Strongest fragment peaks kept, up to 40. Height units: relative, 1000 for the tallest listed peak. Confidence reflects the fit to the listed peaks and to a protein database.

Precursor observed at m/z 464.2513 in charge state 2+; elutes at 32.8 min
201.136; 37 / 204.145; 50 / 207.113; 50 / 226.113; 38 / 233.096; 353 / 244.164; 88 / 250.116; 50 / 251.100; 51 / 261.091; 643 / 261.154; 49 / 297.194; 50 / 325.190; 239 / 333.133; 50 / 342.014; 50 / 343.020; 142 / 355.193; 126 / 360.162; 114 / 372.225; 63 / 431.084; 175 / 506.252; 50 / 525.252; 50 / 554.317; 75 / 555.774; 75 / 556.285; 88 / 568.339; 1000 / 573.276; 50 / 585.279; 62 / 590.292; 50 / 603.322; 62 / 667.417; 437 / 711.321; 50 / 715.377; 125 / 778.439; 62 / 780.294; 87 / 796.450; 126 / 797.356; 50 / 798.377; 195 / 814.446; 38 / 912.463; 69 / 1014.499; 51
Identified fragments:
a2	233.096
y2	244.164
b2	261.091
PVQ internal	325.190
y3-NH3	355.193
b3	360.162
y3	372.225
b5	556.285
y5	568.339
y6	667.417
y7-H2O	778.439
y7	796.450
Peptide: MEVPVQPK [99%]
Theoretical neutral mass: 926.4895 Da
Error: -1.6 ppm
Matched intensity: 63%
Cleavages seen: 5 of 7
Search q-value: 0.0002
Species: Oncorhynchus mykiss
Precursor neutral mass: 926.488 Da

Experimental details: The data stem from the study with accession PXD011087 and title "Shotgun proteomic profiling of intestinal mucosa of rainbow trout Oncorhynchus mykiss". Species: Oncorhynchus mykiss. Recorded for this sample: material: posterior intestinal mucosa; treatment: Yersinia ruckeri biotype 2 (A7959-11) bath exposure; time: 3 days post exposure; extract: FASP tryptic digest. Proteolysis was carried out with trypsin. Acquisition instrument: TripleTOF 5600.